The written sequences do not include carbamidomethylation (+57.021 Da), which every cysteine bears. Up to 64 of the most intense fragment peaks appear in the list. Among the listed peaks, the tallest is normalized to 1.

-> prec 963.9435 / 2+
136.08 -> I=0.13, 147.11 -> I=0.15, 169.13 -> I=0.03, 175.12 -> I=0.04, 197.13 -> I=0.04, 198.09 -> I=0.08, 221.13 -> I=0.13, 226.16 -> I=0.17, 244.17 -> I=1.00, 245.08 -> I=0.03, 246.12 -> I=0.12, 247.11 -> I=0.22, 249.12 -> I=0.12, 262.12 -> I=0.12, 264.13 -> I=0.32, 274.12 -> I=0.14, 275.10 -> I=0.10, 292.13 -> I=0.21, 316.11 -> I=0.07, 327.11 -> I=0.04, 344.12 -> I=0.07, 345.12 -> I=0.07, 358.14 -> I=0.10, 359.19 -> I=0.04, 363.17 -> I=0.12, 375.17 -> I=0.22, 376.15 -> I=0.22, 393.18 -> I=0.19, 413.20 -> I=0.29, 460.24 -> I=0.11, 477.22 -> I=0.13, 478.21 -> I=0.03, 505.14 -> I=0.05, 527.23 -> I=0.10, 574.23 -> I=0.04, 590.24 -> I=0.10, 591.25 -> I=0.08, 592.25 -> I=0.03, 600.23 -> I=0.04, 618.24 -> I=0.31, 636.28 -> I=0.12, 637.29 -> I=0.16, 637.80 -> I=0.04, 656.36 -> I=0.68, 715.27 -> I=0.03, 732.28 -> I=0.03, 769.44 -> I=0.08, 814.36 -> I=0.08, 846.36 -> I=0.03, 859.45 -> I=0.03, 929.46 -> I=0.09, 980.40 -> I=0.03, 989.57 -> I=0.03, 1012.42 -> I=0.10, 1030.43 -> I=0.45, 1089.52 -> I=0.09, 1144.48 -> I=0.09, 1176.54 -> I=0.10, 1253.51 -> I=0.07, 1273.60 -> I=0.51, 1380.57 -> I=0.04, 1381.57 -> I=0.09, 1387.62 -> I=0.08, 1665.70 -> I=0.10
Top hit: QYTFNPSCCLPVTDPK - confident, 99%
Modified residues: only the fixed ones | Molecular formula: C84H127N21O27S2 | Precursor mass error: +3.8 ppm | Bonds covered: 13 of 15 | Protein's organism: Dreissena polymorpha | Observed mass: 1925.872 Da
Marked peaks: 136.08: imm(Y), 147.11: y1, 169.13: PV-CO internal, 197.13: PV internal, 221.13: TF-CO internal, 226.16: y2-H2O, 244.17: y2, 249.12: TF internal, 262.12: FN internal, 264.13: a2, 274.12: b2-H2O, 275.10: b2-NH3, 292.13: b2, 327.11: PSC-H2O internal, 345.12: PSC internal, 359.19: y3, 363.17: TFN internal, 375.17: b3-H2O, 376.15: b3-NH3, 393.18: b3, 413.20: PVTD internal, 460.24: y4, 618.24: PSCCL internal, 636.28: b5-H2O, 656.36: y6, 769.44: y7, 929.46: y8, 980.40: b8-H2O, 1089.52: y9, 1176.54: y10, 1253.51: b10-H2O, 1273.60: y11, 1387.62: y12, 1665.70: b14-H2O

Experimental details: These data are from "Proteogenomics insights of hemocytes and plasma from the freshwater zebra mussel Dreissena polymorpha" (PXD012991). Derived from Dreissena polymorpha. enzyme=trypsin. Run on Q Exactive.